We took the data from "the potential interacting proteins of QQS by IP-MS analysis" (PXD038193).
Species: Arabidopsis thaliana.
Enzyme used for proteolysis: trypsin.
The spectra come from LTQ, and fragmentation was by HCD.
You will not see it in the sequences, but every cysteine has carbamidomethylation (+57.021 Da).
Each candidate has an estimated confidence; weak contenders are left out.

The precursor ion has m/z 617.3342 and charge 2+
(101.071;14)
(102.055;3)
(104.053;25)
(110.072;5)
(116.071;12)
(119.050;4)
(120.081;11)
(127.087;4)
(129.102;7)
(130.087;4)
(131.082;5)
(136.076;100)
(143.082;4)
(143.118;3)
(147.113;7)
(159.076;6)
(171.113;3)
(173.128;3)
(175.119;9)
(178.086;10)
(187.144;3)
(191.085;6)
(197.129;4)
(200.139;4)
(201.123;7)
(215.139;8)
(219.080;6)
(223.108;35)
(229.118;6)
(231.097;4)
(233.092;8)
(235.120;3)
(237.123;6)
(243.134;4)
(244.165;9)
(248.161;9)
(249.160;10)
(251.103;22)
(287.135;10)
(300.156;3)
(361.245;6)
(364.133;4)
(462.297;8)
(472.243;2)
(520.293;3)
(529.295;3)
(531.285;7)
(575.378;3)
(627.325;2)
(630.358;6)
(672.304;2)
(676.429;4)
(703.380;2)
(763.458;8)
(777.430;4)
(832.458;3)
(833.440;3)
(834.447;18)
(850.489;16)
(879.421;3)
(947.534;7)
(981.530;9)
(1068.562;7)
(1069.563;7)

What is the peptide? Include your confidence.
SAQLGFVGEVAR (high)

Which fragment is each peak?
834.447: y8; 101.071: Imm-Q; 120.081: Imm-F; 287.135: b3; 175.119: y1; 947.534: y9; 531.285: y5; 159.076: b2; 630.358: y6; 131.082: a2; 777.430: y7; 529.295: y10-H2O²⁺; 102.055: Imm-E; 703.380: b7

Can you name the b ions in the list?
b2, b3 and b7.

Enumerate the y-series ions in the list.
y1, y5, y6, y7, y8 and y9.